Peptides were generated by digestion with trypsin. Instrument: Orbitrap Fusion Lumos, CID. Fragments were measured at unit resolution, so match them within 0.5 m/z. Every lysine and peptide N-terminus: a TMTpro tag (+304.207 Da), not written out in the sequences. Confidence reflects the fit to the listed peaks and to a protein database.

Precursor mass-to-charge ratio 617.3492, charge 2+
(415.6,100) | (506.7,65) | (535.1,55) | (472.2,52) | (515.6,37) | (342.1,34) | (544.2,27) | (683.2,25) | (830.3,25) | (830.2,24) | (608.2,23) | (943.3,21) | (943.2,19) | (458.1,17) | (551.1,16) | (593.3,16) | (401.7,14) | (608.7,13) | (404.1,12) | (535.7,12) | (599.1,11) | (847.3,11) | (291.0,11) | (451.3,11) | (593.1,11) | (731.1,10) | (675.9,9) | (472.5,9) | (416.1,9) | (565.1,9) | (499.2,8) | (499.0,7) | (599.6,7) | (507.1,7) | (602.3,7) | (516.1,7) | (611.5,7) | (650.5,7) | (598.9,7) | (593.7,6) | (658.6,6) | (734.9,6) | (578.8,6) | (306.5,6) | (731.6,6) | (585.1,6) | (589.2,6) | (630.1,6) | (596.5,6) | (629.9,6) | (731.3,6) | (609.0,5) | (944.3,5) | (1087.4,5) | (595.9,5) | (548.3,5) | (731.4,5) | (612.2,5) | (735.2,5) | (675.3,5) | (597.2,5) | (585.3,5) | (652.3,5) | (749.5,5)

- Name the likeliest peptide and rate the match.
  GHLAFLSGQ
ID confidence: almost certain

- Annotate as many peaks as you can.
  y3 291.0 | y4 404.1 | y5 551.1 | y7 735.2 | b2 499.2 | b3 612.2 | b4 683.2 | b4^2 342.1 | b5 830.3 | b5^2 415.6 | b6 943.3 | b6^2 472.2 | b7^2 515.6 | b8 1087.4 | b8^2 544.2 | precursor-18^2 608.2 | b6+i 944.3

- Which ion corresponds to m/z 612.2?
  You are looking at b3 at m/z 612.2, which corresponds to the first 3 residues (GHL), charge 1+.

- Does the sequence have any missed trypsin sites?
  None were missed.

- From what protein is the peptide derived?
  Cleavage and polyadenylation specificity factor subunit 4 (CPSF4, O95639), residues 261 to 269.

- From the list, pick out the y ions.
  y3, y4, y5 and y7.